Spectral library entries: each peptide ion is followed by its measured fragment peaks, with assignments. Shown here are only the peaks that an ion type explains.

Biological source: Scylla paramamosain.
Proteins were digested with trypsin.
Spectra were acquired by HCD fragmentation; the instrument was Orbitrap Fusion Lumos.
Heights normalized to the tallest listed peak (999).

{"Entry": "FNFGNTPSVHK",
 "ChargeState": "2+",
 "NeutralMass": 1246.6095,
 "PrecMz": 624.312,
 "ions": {"110.0713": [505, "imm. H"], "120.0807": [999, "imm. F"], "129.1022": [334, "y1-H2O"], "130.0862": [99, "y1-NH3"], "147.1127": [135, "y1"], "234.1234": [192, "a2"], "245.0919": [200, "b2-NH3"], "262.1185": [363, "b2"], "266.1611": [209, "y2-H2O"], "284.1715": [334, "y2"], "313.1505": [51, "internal-NTP"], "383.2401": [51, "y3"], "421.2190": [89, "internal-PSVH"], "549.3132": [68, "y5-H2O"], "567.3243": [418, "y5"], "668.3718": [87, "y6"], "782.4100": [57, "y7"], "839.4334": [221, "y8"], "986.5040": [127, "y9"]}}
Est. probability: 99%